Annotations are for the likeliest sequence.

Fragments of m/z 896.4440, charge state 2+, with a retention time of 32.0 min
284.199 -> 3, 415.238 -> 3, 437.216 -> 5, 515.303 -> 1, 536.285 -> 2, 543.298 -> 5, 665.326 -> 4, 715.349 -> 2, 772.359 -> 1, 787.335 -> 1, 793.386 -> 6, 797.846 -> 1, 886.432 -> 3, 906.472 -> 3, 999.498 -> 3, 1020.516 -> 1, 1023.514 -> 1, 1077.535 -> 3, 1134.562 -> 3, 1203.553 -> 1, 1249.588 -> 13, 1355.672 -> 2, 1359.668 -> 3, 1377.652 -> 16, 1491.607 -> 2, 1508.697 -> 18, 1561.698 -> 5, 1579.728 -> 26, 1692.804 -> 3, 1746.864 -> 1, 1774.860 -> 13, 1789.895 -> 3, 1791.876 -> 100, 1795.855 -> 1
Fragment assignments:
437.216  y3 +FDR
536.285  y4 +V
665.326  y5 +E
793.386  y6 +Q
906.472  y7 +I
1020.516  y8 +N
1077.535  y9 +G
1134.562  y10 +G
1249.588  y11 +N(+0.98)
1377.652  y12 +Q
1508.697  y13 +M
1579.728  y14 +A
1692.804  y15 +I
284.199  b3 +VIA
415.238  b4 +M
543.298  b5 +Q
715.349  b7 +N(+0.98)G
772.359  b8 +G
999.498  b10 +NI
1355.672  b13 +QEV
1561.698  y14-H2O
515.303  a5
1791.876  p
Assignment: VIAMQN(+0.98)GGNIQEVFDR, very high, 99%
PTMs: deamidation on N6
Elemental formula: C76H122N22O26S
Calculated mass: 1790.8621 Da
Mass error: +6.3 ppm
Matched intensity: 88%
Backbone bonds with an ion: 13 of 15
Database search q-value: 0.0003
Stretches of unproven order: F14-R16

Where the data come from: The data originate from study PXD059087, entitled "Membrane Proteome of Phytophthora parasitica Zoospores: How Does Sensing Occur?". The sample under study is from Phytophthora nicotianae. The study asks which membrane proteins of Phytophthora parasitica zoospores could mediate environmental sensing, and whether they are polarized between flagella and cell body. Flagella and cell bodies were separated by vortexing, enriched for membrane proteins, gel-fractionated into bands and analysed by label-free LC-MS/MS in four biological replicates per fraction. Recorded for this sample: material: zoospore flagella membrane fraction; time: zoospore stage; medium: V8 liquid medium, then 2% water agar for 7 days, zoospores released in water; extract: membrane-enriched (Mem-PER), SDS-PAGE gel band in-gel tryptic digest. Protease for the digest: trypsin. Note that the instrument was timsTOF Pro.